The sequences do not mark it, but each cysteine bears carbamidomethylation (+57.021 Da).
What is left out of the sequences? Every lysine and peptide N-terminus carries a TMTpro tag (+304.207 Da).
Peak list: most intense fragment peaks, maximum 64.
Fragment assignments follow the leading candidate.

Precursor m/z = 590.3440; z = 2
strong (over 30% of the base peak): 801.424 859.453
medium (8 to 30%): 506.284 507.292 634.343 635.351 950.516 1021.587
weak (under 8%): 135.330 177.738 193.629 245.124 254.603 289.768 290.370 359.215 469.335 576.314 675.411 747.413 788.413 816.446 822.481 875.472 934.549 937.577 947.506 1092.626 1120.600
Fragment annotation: y6 747.413, z3 359.215, z4 506.284, z5 634.343, c3 675.411, c4 822.481, y2-NH3 245.124, z4+H 507.292, z5+H 635.351, c5-H 934.549, c6-H 1021.587
Rank 1: QPQFISR
Probability correct: 0.90
Competing matches: none close
Molecular formula: C47[13C]7H87N13[15N]2O14 | Monoisotopic mass: 1178.6732 Da | Mass error: +0.2 ppm | Backbone bonds with an ion: 4 of 6 | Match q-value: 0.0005

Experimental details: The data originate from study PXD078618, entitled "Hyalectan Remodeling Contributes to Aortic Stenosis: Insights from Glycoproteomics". The specimen is from Homo sapiens. Glycoproteomic profiling of human aortic valve leaflets to study extracellular matrix and proteoglycan (hyalectan) remodeling in calcific aortic valve disease. Control valves from transplant donors were compared with noncalcified and calcified regions of diseased valves, multiplexed by TMTpro labelling with a pooled reference channel. Sample conditions: material: aortic valve leaflet; extract: guanidine HCl extract, glycopeptide enriched (HILIC-Z); multiplexed groups: control valve, noncalcified and calcified regions of diseased valve, pooled reference. The protein sample was treated with trypsin for digestion. Instrument and fragmentation method: Orbitrap Ascend, EThcD.